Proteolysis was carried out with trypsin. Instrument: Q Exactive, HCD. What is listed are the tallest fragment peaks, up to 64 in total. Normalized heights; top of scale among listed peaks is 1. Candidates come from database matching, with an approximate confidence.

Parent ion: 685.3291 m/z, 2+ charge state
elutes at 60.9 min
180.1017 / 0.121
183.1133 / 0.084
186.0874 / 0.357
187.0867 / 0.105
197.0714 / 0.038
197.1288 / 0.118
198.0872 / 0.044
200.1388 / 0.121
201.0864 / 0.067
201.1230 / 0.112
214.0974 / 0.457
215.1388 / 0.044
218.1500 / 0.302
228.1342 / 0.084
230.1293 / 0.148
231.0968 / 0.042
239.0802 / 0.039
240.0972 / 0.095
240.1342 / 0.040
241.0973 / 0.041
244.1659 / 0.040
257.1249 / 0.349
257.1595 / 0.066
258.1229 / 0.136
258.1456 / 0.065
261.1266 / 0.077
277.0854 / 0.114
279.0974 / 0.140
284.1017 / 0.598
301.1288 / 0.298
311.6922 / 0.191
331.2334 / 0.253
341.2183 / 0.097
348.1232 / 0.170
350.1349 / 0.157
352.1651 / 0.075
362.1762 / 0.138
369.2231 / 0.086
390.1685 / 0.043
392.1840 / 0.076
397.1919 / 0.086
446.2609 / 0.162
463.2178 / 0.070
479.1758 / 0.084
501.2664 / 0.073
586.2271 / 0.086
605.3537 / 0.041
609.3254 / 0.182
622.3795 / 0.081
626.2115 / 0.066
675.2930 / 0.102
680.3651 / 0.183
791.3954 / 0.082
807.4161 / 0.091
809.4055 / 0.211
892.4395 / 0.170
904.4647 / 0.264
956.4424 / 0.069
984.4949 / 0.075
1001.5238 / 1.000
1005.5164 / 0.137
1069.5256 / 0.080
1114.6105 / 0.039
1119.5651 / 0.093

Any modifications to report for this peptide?
Yes (oxidation on M4).

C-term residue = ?
That is lysine (K).

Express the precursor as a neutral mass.
The expression (m/z − 1.00728) × 2 evaluates to 1368.644 Da.

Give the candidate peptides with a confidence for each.
WNLM[+15.9949]EAYDLAK (confidence 0.99)

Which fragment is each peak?
218.1500 is y2 | 331.2334 is y3 | 446.2609 is y4 | 609.3254 is y5 | 680.3651 is y6 | 809.4055 is y7 | 956.4424 is y8 | 1069.5256 is y9 | 301.1288 is b2 | 200.1388 is y2-H2O | 201.1230 is y2-NH3 | 791.3954 is y7-H2O | 892.4395 is y8-CH4SO | 1119.5651 is y10-CH4SO | 284.1017 is b2-NH3 | 397.1919 is b3-NH3 | 348.1232 is M[+15.9949]EA internal | 350.1349 is AYD internal | 390.1685 is LM[+15.9949]E internal | 392.1840 is YDL internal | 463.2178 is AYDL internal | 479.1758 is EAYD internal
Another precursor seems to contribute: NAALPPTMTIWR (2+), giving 186.0874 is b2 | 257.1249 is b3 | 807.4161 is y6 | 1001.5238 is y8 | 1114.6105 is y9